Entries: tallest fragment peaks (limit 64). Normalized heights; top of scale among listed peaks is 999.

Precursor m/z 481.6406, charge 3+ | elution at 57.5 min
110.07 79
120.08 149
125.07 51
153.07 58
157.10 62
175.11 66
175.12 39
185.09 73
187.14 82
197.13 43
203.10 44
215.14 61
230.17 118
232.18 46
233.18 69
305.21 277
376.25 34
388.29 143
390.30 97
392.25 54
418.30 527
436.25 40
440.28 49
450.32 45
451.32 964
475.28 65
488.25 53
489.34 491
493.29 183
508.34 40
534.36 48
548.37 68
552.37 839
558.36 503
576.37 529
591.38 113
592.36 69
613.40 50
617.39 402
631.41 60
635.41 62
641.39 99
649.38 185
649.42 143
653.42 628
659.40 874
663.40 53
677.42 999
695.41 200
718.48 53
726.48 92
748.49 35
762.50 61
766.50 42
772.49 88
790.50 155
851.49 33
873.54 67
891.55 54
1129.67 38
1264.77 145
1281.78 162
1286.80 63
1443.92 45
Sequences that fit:
#1 [TMTpro]-LASTLTTK[TMTpro] (99%)
Mods: a TMTpro tag on the N-terminus and a TMTpro tag on K8
Calculated monoisotopic mass: 1441.9001 Da
Precursor mass error: -0.1 ppm
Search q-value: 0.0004
From protein: Cytochrome b-c1 complex subunit 2, mitochondrial (Uqcrc2, P32551)
Location: 84-91
Species: Rattus norvegicus
Annotation:
110.07 79 none
120.08 149 none
125.07 51 none
153.07 58 none
157.10 62 none
175.11 66 int. TT-28
175.12 39 none
185.09 73 int. TT-18
187.14 82 int. TL-28
197.13 43 int. TL-18
203.10 44 int. TT
215.14 61 int. TL
230.17 118 none
232.18 46 none
233.18 69 none
305.21 277 tag ion
376.25 34 none
388.29 143 none
390.30 97 a1
392.25 54 none
418.30 527 b1
436.25 40 none
440.28 49 none
450.32 45 none
451.32 964 y1
475.28 65 none
488.25 53 none
489.34 491 b2
493.29 183 none
508.34 40 none
534.36 48 y2-18
548.37 68 a3
552.37 839 y2
558.36 503 b3-18
576.37 529 b3
591.38 113 none
592.36 69 none
613.40 50 none
617.39 402 none
631.41 60 none
635.41 62 y3-18
641.39 99 none
649.38 185 none
649.42 143 a4
653.42 628 y3
659.40 874 b4-18
663.40 53 none
677.42 999 b4
695.41 200 none
718.48 53 none
726.48 92 none
748.49 35 y4-18
762.50 61 a5
766.50 42 y4
772.49 88 b5-18
790.50 155 b5
851.49 33 none
873.54 67 b6-18
891.55 54 b6
1129.67 38 none
1264.77 145 none
1281.78 162 none
1286.80 63 none
1443.92 45 none

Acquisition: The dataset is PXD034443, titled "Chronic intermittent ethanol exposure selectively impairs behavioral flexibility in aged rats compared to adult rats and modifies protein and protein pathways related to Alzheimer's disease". The sample comes from Rattus norvegicus. Conditions of this sample: material: hippocampus; time: aged (70 weeks old at start); tmt mix: ethanol gavage and water gavage rats; fraction: 6. Proteins were proteolysed with trypsin. Recorded on Q Exactive HF.